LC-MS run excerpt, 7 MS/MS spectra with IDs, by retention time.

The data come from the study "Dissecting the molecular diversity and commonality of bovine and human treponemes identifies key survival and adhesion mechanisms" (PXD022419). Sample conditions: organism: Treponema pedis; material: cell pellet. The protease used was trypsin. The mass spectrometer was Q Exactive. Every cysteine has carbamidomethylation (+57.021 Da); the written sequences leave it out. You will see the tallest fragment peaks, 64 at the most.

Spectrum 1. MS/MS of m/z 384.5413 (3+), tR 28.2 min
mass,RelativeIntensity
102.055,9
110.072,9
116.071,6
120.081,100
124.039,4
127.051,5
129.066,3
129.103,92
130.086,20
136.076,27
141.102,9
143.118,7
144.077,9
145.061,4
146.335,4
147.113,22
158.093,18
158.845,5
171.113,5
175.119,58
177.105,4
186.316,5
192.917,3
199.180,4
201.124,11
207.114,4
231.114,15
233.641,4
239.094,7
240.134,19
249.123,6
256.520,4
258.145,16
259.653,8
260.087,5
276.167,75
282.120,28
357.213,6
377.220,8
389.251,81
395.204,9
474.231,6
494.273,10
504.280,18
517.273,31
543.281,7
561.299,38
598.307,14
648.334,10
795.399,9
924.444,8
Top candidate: VKEFSGDLTR
Confidence: almost certain
Formula: C50H82N14O17; Explained intensity: 54%; Protein match: ATP-dependent protease subunit HslV (hslV, S6A4N5); Order taken from the database: V1-K2
Interpreted peaks: immonium E 102.055; immonium F 120.081; SG-H2O internal 127.051; SG internal 145.061; y1-NH3+ 158.093; y1+ 175.119; KE-H2O internal 240.134; KE internal 258.145; SGD internal 260.087; y2+ 276.167; b3+ 357.213; y3+ 389.251; b4+ 504.280; y5+ 561.299; b6+ 648.334; y7+ 795.399; y8+ 924.444

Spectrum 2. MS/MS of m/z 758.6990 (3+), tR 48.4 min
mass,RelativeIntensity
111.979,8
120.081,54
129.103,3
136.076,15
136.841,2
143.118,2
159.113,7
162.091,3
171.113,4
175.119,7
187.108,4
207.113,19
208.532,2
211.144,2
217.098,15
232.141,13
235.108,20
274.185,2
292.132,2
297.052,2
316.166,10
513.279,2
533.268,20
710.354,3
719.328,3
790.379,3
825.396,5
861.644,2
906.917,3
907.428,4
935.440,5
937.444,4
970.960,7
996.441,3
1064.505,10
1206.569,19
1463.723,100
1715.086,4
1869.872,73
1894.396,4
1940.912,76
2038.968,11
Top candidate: FSVAGYADTRPIFSNDTAEGR
Confidence: almost certain
Formula: C99H148N28O34; Explained intensity: 86%; Protein match: Flagellar motor protein MotB (motB, S5ZKM7); Order taken from the database: F1-S2, G5-Y6, A7-D8, T9-R10, P11-I12, F13-D16, T17-E19
Interpreted peaks: immonium F 120.081; immonium Y 136.076; VA-CO internal 143.118; SV-CO internal 159.113; VA internal 171.113; y1+ 175.119; SV internal 187.108; a2+ 207.113; PI internal 211.144; b2-H2O+ 217.098; y2+ 232.141; b2+ 235.108; b3-H2O+ 316.166; y5+ 533.268; y15++ 825.396; y17++ 935.440; y18++ 970.960; y9+ 996.441; y11+ 1206.569; y13+ 1463.723; y17+ 1869.872; y18+ 1940.912

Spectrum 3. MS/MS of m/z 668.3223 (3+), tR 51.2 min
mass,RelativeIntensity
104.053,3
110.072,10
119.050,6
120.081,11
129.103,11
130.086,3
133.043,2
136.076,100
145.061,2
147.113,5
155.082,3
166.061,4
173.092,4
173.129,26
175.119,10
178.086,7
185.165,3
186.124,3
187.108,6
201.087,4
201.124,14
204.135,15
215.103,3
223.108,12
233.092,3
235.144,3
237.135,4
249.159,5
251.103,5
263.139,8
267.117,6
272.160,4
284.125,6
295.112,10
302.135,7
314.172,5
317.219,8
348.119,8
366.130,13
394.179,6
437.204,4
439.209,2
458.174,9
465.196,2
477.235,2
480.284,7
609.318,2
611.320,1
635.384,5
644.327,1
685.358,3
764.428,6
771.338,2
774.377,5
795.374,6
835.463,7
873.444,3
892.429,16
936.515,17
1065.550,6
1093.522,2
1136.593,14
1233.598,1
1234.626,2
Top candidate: SGGYYNKPIMPGEFTWR
Confidence: highly likely
Formula: C93H131N23O25S; Explained intensity: 33%; Protein match: Band 7 domain-containing protein (TPE_2353, S5ZQA0); Order taken from the database: S1-G2, G3-K7, P8-M10, G12-E13, F14-W16
Interpreted peaks: immonium M 104.053; immonium F 120.081; immonium Y 136.076; b2+ 145.061; y1+ 175.119; PGE internal 284.125; y4+ 609.318; y6+ 795.374; y7+ 892.429; b10-H2O+ 1093.522; y10+ 1233.598
Apparently also in the isolation window: SLAETAEFTVLR/2 at m/z 668.86, with b2+ 201.124; b3+ 272.160; y5+ 635.384; y6+ 764.428; y7+ 835.463; y8+ 936.515; y9+ 1065.550; y10+ 1136.593

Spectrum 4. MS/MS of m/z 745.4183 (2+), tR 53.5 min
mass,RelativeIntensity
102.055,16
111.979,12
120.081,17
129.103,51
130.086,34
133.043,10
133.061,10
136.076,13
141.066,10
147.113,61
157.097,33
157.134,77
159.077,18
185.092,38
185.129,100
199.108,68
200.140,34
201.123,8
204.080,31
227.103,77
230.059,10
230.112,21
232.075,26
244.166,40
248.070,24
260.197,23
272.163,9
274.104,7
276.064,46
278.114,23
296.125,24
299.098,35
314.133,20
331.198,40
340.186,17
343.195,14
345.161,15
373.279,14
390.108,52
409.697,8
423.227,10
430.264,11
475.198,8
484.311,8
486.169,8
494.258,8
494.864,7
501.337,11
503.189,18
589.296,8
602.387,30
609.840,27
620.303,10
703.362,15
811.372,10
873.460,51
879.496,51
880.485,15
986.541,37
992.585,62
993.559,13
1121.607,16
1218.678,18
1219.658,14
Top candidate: IASPELNYTQLLK
Confidence: almost certain
Formula: C68H112N16O21; Explained intensity: 44%; Protein match: NeuB (TPE_0907, S5ZZ09); Order taken from the database: I1-A2, N7-Y8
Interpreted peaks: immonium E 102.055; y1-H2O+ 129.103; y1-NH3+ 130.086; immonium Y 136.076; y1+ 147.113; a2+ 157.134; b2+ 185.129; a3+ 244.166; y2+ 260.197; b3+ 272.163; SPE-H2O internal 296.125; SPE internal 314.133; PEL internal 340.186; TQL internal 343.195; y3+ 373.279; y4-NH3+ 484.311; y4+ 501.337; y5+ 602.387; y10++ 609.840; y7+ 879.496; y8+ 992.585; y9+ 1121.607; y10+ 1218.678

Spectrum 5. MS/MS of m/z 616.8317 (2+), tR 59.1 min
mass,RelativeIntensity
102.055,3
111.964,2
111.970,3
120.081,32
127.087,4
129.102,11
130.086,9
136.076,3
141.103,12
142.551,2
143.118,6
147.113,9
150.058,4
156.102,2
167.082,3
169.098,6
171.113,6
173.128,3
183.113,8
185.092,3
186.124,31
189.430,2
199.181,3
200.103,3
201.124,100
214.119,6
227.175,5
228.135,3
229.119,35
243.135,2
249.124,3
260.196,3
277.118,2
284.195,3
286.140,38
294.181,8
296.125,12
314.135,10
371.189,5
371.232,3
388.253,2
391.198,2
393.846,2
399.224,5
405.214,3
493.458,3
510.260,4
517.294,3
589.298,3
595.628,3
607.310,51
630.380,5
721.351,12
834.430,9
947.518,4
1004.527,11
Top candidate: DLGLLNPSEFK
Confidence: almost certain
Formula: C56H89N13O18; Explained intensity: 75%; Protein match: Aspartate--tRNA(Asp/Asn) ligase (aspS, S6A155); Order taken from the database: D1-L2, S8-E9
Interpreted peaks: immonium E 102.055; immonium F 120.081; y1-H2O+ 129.102; y1-NH3+ 130.086; LG-CO internal 143.118; y1+ 147.113; PS-H2O internal 167.082; LG internal 171.113; PS internal 185.092; LL-CO internal 199.181; a2+ 201.124; LL internal 227.175; LN internal 228.135; b2+ 229.119; EF-CO internal 249.124; EF internal 277.118; LGL internal 284.195; b3+ 286.140; y2+ 294.181; PSE-H2O internal 296.125; PSE internal 314.135; a4+ 371.232; b4+ 399.224; y3-H2O+ 405.214; y4+ 510.260; y5-H2O+ 589.298; y5+ 607.310; y6+ 721.351; y7+ 834.430; y8+ 947.518

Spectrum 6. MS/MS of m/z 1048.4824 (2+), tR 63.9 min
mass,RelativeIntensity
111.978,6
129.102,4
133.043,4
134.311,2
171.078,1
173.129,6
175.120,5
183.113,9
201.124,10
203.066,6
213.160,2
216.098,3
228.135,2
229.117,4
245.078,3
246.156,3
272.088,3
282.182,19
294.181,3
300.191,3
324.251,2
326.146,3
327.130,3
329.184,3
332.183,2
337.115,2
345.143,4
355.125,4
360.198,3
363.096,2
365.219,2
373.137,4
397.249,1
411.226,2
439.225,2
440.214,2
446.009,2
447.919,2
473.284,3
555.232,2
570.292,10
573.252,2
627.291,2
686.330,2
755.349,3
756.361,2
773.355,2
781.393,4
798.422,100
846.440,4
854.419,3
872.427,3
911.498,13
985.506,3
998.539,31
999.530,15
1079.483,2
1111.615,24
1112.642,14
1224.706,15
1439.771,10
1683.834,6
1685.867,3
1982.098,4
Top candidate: SDCTVETENTIYIFEFK
Confidence: highly likely
Formula: C93H138N20O33S; Explained intensity: 8%; Order taken from the database: S1-D2, T4-I11, Y12-I13, F14-E15, F16-K17
Interpreted peaks: y1-H2O+ 129.102; immonium C(cam) 133.043; b2+ 203.066; y2+ 294.181; b3+ 363.096; y4+ 570.292; y6+ 846.440
Apparently also in the isolation window: VTVLDESQLLSIPNNLNAR/2 at m/z 1048.57, with y1+ 175.120; b2+ 201.124; y2+ 246.156; b3+ 300.191; y3+ 360.198; y4+ 473.284; y7+ 798.422; y9+ 998.539; y10+ 1111.615; y11+ 1224.706

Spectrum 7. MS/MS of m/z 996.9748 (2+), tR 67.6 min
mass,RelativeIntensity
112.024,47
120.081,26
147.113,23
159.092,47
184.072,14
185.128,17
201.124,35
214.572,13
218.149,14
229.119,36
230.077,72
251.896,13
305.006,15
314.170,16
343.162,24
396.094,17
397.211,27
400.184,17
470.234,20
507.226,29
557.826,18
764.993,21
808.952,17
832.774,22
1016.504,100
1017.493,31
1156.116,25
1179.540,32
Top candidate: NDLGWDIYPEGLIECAK
Confidence: highly likely
Formula: C89H133N21O29S; Explained intensity: 54%; Protein match: Glycosyl hydrolase (TPE_1945, S6A8U1); Order taken from the database: N1-D2, W5-Y8, P9-I13, E14-C15
Interpreted peaks: y1+ 147.113; immonium W 159.092; y2-NH3+ 201.124; y2+ 218.149; DL internal 229.119; b2+ 230.077; b3+ 343.162; PEGL internal 397.211; b4+ 400.184; y4+ 507.226; y9+ 1016.504